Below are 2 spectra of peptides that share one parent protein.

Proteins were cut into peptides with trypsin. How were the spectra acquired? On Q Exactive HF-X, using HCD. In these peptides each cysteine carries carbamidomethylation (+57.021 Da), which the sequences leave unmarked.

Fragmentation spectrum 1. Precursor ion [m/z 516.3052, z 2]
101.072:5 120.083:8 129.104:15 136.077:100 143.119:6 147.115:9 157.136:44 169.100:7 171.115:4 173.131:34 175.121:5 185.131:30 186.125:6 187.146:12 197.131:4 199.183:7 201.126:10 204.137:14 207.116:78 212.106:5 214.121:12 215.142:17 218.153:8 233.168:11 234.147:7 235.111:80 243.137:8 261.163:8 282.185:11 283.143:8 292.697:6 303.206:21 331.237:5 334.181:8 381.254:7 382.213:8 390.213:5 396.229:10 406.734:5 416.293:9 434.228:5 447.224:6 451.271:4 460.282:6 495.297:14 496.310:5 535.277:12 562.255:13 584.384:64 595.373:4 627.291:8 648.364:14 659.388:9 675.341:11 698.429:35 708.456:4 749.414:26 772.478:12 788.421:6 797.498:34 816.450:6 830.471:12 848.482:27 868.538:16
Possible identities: {"YAVNPAIVGK": 0.99}
Labelled peaks:
  129.10 y1-H2O
  136.08 Imm-Y
  143.12 int. AV-CO
  147.12 y1
  157.14 int. AI-CO
  169.10 int. PA
  171.12 int. AV
  185.13 int. AI
  186.13 y2-H2O
  204.14 y2
  207.12 a2
  212.11 int. NP
  214.12 int. VN
  235.11 b2
  282.19 int. PAI
  283.14 int. NPA
  292.70 y6^2+
  303.21 y3
  334.18 b3
  381.25 int. PAIV
  382.21 int. AVNP
  396.23 int. NPAI
  416.29 y4
  584.38 y6
  698.43 y7
  797.50 y8
  868.54 y9

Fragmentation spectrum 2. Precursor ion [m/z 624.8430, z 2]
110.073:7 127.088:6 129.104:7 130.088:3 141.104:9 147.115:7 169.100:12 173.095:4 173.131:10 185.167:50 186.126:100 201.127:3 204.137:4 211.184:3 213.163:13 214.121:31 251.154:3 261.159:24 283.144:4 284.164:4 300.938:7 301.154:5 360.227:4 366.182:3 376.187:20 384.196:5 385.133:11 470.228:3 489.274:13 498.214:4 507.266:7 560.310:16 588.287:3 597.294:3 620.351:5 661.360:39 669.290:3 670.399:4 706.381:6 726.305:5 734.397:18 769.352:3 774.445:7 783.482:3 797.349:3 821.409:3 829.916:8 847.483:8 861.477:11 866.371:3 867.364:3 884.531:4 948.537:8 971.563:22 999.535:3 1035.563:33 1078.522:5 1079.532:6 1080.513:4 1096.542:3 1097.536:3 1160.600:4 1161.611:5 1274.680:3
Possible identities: {"NVSTINLM[+15.9949]NVK": 0.99}
Labelled peaks:
  129.10 y1-H2O
  130.09 y1-NH3
  147.12 y1
  186.13 a2
  214.12 b2
  283.14 b3-H2O
  301.15 b3
  360.23 y3
  384.20 b4-H2O
  507.27 y4
  620.35 y5
  670.40 y6-CH4SO
  734.40 y6
  783.48 y7-CH4SO
  847.48 y7
  884.53 y8-CH4SO
  948.54 y8
  971.56 y9-CH4SO
  1035.56 y9

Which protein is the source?
Aldehyde-alcohol dehydrogenase (adhE, A0AAW9JXB7, Carnobacterium maltaromaticum).

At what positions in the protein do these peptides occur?
YAVNPAIVGK (305-314), NVSTINLMNVK (443-453).

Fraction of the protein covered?
21/869 residues (2%).